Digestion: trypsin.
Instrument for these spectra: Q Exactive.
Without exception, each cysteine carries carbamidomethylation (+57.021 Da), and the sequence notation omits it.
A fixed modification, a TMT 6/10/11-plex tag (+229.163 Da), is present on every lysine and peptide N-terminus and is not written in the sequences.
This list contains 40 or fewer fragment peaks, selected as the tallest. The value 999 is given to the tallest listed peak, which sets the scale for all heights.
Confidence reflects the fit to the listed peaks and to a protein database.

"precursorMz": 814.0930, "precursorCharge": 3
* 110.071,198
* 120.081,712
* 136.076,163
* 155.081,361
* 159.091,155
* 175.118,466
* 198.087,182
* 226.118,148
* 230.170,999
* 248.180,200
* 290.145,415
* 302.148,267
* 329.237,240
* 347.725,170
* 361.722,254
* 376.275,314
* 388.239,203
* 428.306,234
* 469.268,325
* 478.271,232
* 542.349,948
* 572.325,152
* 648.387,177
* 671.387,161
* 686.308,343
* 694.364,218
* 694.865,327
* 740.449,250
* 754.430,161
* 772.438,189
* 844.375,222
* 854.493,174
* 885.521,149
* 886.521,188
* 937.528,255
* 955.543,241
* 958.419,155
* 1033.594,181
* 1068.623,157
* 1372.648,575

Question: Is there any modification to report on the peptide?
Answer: No reportable modification.

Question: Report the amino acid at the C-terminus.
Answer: R (arginine).

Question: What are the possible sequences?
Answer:
- VVNPTNTIPGFLNSAPSPDDR: 99%

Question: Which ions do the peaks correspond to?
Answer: Imm-F at 120.081; int. PG at 155.081; y1 at 175.118; tag ion at 230.170; y2 at 290.145; int. PGF at 302.148; b1 at 329.237; b2 at 428.306; b3 at 542.349; y6 at 686.308; b5 at 740.449; y8 at 844.375; b6 at 854.493; b7-18 at 937.528; b7 at 955.543; y9 at 958.419; b8 at 1068.623; y13 at 1372.648

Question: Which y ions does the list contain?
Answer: y1, y2, y6, y8, y9 and y13.

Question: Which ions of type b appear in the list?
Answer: b1, b2, b3, b5, b6, b7 and b8.